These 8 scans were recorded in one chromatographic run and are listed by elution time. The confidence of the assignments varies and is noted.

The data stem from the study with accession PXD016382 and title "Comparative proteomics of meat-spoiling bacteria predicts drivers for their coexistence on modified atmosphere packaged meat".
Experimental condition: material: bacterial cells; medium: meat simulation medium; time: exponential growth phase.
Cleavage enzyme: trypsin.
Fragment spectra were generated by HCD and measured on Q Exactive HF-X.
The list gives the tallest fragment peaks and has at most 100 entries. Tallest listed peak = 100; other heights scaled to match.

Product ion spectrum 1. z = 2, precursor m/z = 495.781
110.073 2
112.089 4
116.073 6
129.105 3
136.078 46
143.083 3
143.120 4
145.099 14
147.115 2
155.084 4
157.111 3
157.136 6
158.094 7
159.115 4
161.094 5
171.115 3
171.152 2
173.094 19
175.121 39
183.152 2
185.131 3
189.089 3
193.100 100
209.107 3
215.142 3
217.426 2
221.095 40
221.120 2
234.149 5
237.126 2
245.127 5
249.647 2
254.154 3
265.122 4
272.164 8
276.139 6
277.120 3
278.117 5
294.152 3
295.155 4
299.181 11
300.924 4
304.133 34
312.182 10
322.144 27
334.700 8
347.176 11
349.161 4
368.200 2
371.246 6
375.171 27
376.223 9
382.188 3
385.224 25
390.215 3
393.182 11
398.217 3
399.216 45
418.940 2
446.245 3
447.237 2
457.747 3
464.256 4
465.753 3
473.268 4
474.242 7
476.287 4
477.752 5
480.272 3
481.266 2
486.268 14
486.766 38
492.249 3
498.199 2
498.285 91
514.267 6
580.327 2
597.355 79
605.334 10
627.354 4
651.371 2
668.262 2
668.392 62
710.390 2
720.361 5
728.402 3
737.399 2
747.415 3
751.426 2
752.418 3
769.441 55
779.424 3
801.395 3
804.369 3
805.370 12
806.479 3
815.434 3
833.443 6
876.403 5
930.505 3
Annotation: y1 (175.121); y4 (476.287); y5 (605.334); y6 (720.361); y7 (833.443); b3 (385.224); b4 (514.267); b5 (627.354); b6 (728.402); b7 (815.434); y1-18 (157.111); y1-17 (158.094); y2-17 (245.127); b3-17 (368.200); b6-18 (710.390); b7-18^2 (399.216); p-18^2 (486.268); p-17^2 (486.766); Imm-R-17 (112.089)
Plausible peptides:
1. RIDELTSR as its M+1 isotope [0.99]

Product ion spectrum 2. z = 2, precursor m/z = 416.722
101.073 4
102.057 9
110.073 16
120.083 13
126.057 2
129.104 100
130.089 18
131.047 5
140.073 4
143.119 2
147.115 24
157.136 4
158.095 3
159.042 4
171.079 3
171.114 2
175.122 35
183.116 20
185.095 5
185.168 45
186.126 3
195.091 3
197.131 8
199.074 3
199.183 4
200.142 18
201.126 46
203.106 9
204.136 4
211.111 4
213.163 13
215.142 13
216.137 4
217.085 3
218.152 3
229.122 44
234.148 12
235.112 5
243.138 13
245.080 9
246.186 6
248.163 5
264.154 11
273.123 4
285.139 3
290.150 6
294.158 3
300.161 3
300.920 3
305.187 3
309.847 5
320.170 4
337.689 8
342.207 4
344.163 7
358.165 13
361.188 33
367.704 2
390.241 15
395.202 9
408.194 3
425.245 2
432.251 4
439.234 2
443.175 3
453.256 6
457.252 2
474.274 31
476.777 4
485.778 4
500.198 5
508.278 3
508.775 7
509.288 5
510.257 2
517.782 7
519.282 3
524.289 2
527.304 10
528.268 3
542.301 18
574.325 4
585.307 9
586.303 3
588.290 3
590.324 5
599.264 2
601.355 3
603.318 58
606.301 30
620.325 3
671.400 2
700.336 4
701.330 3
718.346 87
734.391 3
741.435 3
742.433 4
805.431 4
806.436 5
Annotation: y1 (175.122); y2 (290.150); y3 (361.188); y4 (474.274); y5 (603.318); y6 (718.346); b2 (229.122); b3 (358.165); y1-17 (158.095); y2-17 (273.123); y3-17 (344.163); y5-18 (585.307); y6-18 (700.336); b2-18 (211.111); a2 (201.126); IAD internal (300.161); Imm-E (102.057)
Plausible peptides:
1. IDEIADR as its M+1 isotope [0.99]

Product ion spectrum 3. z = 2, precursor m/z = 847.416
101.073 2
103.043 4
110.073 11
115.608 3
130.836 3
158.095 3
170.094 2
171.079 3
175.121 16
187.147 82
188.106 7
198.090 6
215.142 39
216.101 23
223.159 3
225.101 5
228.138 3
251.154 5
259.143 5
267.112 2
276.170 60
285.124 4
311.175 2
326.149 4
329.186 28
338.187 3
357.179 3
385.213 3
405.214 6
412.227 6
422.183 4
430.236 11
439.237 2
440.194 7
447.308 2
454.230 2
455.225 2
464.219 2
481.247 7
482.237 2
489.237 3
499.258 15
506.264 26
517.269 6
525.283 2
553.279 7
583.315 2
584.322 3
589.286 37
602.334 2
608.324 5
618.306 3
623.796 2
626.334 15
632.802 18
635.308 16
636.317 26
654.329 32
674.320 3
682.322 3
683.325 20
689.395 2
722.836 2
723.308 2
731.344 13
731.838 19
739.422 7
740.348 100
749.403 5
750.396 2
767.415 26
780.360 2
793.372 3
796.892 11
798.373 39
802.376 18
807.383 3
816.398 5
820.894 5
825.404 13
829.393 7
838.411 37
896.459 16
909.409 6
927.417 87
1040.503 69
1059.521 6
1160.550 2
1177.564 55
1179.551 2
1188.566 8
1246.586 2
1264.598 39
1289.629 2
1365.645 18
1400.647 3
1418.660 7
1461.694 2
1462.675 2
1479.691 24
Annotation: y1 (175.121); y2 (276.170); y3 (405.214); y4 (506.264); y5 (635.308); y6 (798.373); y7 (927.417); y8 (1040.503); y9 (1177.564); y9^2 (589.286); y10 (1264.598); y10^2 (632.802); y11 (1365.645); y11^2 (683.325); y12 (1479.691); y12^2 (740.348); y13^2 (796.892); b2 (215.142); b3 (329.186); b4 (430.236); b5 (517.269); b6 (654.329); b7 (767.415); b8 (896.459); b9 (1059.521); b10 (1188.566); b11 (1289.629); b12 (1418.660); y1-17 (158.095); y2-17 (259.143); y4-17 (489.237); y6-18 (780.360); y7-18 (909.409); y10-18 (1246.586); y10-18^2 (623.796); y11-18^2 (674.320); y12-17 (1462.675); y12-18^2 (731.344); y12-17^2 (731.838); b3-18 (311.175); b4-18 (412.227); b5-18 (499.258); b6-18 (636.317); b7-18 (749.403); b12-18 (1400.647); a2 (187.147); a6 (626.334); a7 (739.422); p-18^2 (838.411); NT-28 internal (188.106); NT-18 internal (198.090); NT internal (216.101); HI-28 internal (223.159); SH internal (225.101); IN internal (228.138); HI internal (251.154); TSH internal (326.149); SHI internal (338.187); TSHI internal (439.237); NTSH internal (440.194); Imm-H (110.073)
Plausible peptides:
1. TINTSHIEYETETR [0.99]

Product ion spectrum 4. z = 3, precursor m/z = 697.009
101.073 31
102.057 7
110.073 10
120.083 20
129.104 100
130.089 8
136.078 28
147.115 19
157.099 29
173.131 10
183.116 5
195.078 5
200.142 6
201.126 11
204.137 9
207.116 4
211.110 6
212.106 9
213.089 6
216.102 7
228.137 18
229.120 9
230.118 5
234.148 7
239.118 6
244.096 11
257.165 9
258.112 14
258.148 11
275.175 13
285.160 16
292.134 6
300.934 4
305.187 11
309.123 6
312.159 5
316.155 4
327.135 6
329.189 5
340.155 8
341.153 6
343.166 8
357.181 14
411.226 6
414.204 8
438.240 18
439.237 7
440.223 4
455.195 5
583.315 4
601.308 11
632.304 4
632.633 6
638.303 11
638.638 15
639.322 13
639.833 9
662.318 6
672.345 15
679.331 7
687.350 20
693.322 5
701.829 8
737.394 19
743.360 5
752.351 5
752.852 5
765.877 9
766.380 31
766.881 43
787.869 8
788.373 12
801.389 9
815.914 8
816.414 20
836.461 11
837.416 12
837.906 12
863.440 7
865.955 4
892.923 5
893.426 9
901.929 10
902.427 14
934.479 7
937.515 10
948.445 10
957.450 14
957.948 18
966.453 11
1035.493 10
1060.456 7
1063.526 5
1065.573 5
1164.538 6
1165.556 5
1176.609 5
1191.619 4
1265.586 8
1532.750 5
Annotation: y1 (147.115); y2 (275.175); y3 (438.240); y4 (601.308); y5 (672.345); y6 (801.389); y8 (1035.493); y9 (1164.538); y10 (1265.586); y11^2 (701.829); y12^2 (752.351); y13^2 (787.869); y15^2 (901.929); b2 (157.099); b3 (285.160); b4 (414.204); y1-17 (130.089); y2-17 (258.148); y3-17^2 (211.110); y15-18^2 (892.923); y16-17^2 (957.450); a2 (129.104); a3 (257.165); VQE internal (357.181); HTES internal (455.195); Imm-Q (101.073); Imm-E (102.057); Imm-H (110.073); Imm-F (120.083); Imm-Y (136.078); y12^2 isotope (752.852); y13^2 isotope (788.373); y15-18^2 isotope (893.426); y15^2 isotope (902.427); y16-17^2 isotope (957.948)
Plausible peptides:
1. GVQEVATHTESFEAYYQK as its M+2 isotope [0.99]

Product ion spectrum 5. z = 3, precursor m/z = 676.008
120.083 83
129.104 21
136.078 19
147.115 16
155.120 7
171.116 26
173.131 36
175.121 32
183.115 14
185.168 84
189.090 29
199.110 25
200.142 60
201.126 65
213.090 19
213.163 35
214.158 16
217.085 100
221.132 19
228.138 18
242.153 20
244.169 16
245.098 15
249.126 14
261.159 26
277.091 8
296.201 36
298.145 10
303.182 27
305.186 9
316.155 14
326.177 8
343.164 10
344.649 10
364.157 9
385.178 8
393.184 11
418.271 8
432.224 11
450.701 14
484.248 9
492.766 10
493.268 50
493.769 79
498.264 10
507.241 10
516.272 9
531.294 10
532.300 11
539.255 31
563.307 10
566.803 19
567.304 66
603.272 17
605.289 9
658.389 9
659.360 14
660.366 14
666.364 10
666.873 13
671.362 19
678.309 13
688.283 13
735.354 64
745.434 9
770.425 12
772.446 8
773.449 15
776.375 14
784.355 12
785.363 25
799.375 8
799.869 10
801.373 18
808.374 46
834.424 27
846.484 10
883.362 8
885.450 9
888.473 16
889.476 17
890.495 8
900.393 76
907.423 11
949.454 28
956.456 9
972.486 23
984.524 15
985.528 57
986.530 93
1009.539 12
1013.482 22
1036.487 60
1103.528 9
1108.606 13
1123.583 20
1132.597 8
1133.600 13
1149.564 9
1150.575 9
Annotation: y1 (147.115); y2 (261.159); y8 (785.363); y8^2 (393.184); y9 (900.393); y9^2 (450.701); y10 (1013.482); y10^2 (507.241); y15^2 (808.374); y17^2 (907.423); y17^3 (605.289); b2 (213.163); y1-18 (129.104); y9-17 (883.362); y15-64^2 (776.375); y15-18^2 (799.375); y15-17^2 (799.869); b10-18 (1108.606); a2 (185.168)
Plausible peptides:
1. VLPTPMM[+15.9949]NIIN[+0.9840]GGSHADNK [0.40]
2. VLPTPM[+15.9949]MNIIN[+0.9840]GGSHADNK [0.40]
The site of the modification is ambiguous.

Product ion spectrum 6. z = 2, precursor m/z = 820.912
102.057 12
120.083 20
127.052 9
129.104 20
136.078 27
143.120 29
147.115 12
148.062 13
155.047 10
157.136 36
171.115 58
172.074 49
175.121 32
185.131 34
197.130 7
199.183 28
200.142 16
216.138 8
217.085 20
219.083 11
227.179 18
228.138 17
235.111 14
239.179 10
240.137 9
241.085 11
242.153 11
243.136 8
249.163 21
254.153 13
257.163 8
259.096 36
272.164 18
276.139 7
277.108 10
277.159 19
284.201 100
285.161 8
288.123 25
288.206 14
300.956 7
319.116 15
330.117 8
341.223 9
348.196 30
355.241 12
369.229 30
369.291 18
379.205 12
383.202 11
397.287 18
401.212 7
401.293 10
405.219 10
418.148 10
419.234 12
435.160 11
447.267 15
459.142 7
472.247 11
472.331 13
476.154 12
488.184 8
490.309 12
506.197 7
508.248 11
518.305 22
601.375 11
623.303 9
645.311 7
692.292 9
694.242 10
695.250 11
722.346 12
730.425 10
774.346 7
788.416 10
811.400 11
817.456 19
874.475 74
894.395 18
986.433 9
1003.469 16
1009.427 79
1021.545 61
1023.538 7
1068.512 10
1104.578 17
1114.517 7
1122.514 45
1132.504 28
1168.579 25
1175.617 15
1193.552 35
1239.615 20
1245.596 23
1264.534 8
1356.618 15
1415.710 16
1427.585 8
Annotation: y1 (175.121); y2 (288.206); y3 (401.293); y4 (472.331); y5 (601.375); y6 (730.425); y7 (817.456); y8 (874.475); y9 (1021.545); y10 (1168.579); y11 (1239.615); b2 (185.131); b3 (272.164); b4 (401.212); b5 (472.247); y10-64 (1104.578); y11-64 (1175.617); b3-18 (254.153); b4-18 (383.202); a2 (157.136); p-64^2 (788.416); p-18^2 (811.400); SEA internal (288.123); SEAM[+15.9949] internal (435.160); Imm-E (102.057); Imm-F (120.083)
Plausible peptides:
1. ALSEAM[+15.9949]FGSEEALIR as its M+1 isotope [0.99]

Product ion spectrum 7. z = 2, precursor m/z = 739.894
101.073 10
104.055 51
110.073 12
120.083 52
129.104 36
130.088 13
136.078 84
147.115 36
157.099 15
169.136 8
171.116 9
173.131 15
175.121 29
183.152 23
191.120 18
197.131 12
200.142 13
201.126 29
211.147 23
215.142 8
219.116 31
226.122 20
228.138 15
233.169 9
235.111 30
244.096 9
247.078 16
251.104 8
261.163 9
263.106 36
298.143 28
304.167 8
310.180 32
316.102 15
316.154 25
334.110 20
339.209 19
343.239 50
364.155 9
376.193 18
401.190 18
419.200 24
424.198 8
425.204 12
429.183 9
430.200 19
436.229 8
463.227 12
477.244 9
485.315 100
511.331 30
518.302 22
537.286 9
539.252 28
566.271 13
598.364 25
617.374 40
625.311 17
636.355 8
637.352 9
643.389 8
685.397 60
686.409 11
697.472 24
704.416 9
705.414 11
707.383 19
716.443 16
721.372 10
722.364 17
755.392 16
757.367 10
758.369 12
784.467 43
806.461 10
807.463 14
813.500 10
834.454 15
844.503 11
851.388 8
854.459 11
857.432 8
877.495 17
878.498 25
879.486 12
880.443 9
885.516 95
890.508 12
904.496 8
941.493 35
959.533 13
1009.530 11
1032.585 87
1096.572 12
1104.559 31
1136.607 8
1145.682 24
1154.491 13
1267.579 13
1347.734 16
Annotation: y1 (147.115); y3 (343.239); y5 (511.331); y6 (598.364); y7 (685.397); y8 (784.467); y9 (885.516); y10 (1032.585); y11 (1145.682); y13 (1347.734); b2 (247.078); b3 (334.110); y1-18 (129.104); y1-17 (130.088); b3-18 (316.102); b4-18 (429.183); N[+0.9840]SL-18 internal (298.143); N[+0.9840]SL internal (316.154); N[+0.9840]SLF internal (463.227); Imm-M (104.055); Imm-F (120.083)
Plausible peptides:
1. MN[+0.9840]SLFTVSSPAPVK [0.99]

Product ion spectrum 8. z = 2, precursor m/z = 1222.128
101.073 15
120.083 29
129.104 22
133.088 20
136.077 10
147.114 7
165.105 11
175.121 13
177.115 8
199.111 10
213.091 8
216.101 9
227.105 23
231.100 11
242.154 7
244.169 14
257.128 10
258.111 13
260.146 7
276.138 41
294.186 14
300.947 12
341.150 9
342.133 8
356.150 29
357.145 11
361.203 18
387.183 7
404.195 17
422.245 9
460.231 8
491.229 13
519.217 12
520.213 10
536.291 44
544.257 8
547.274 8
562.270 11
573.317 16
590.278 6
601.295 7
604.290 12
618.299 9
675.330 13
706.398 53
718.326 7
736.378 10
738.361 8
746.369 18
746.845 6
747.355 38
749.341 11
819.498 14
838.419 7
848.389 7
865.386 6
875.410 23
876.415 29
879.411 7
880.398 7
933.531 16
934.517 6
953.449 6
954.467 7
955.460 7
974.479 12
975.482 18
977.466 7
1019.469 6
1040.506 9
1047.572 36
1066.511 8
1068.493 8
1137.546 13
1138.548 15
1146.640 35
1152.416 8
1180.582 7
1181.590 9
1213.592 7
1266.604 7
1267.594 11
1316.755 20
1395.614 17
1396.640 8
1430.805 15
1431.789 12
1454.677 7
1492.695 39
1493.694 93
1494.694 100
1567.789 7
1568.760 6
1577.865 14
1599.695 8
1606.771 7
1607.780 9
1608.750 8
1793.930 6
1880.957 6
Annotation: y1 (147.114); y2 (294.186); y3 (422.245); y4 (536.291); y6 (706.398); y8 (933.531); y9 (1047.572); y10 (1146.640); y12 (1316.755); y13 (1430.805); y14 (1577.865); y16 (1793.930); y17 (1880.957); b2 (276.138); b3 (404.195); b4 (491.229); b5 (562.270); b8 (865.386); y1-18 (129.104); b5-18 (544.257); b7-18 (718.326); b14-17 (1492.695); Imm-Q (101.073); Imm-F (120.083); b14-17 isotope (1493.694); b14-17 2nd isotope (1494.694)
Plausible peptides:
1. FQQSASSEFNGIVNNLGINQFK as its M+1 isotope [0.99]